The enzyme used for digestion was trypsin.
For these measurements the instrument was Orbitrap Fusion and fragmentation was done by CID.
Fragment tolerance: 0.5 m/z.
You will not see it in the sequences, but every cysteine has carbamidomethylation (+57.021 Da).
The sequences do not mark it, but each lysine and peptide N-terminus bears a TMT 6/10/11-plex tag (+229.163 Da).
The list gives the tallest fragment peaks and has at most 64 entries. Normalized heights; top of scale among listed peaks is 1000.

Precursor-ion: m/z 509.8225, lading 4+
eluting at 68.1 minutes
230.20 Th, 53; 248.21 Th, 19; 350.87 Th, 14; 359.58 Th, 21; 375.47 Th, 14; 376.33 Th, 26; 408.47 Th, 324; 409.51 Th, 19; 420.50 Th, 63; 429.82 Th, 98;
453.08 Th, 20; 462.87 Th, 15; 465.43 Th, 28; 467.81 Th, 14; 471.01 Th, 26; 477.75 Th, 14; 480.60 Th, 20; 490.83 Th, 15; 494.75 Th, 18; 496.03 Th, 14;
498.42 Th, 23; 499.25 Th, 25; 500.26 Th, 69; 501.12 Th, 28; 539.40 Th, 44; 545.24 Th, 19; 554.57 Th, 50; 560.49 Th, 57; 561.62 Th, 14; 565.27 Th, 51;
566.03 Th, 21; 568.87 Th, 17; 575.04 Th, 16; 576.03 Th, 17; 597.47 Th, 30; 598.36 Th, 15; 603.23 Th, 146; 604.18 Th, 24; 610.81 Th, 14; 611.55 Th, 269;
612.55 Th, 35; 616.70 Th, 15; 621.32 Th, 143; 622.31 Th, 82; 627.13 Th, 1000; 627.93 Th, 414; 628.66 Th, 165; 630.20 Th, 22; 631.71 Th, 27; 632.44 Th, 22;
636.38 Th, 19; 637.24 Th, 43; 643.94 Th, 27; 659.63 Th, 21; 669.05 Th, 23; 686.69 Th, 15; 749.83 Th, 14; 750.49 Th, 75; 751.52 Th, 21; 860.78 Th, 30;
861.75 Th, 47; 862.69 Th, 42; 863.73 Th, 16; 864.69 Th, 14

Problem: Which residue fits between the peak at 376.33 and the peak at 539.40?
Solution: The match is tyrosine (Y): gap 163.07, residue mass 163.06.

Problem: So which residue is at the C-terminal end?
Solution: Lysine, symbol K.

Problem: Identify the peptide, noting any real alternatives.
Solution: LKDNKPNYK
Certainty: almost certain

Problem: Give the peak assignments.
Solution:
mz,ion
376.33,y1+
539.40,y2+
750.49,y4+
611.55,y6++
669.05,y7++
408.47,b3++
465.43,b4++
643.94,b5++
429.82,b5+++
603.23,y6-NH3++
751.52,y4+ 13C

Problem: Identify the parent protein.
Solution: Pescadillo homolog (PES1, O00541), residues 107 to 115.

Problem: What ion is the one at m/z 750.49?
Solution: At m/z 750.49: y4+, corresponding to the last 4 residues (PNYK), charge 1+.

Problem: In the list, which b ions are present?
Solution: b3, b4 and b5.

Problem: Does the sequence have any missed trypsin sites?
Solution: Missed sites: 1, after K2.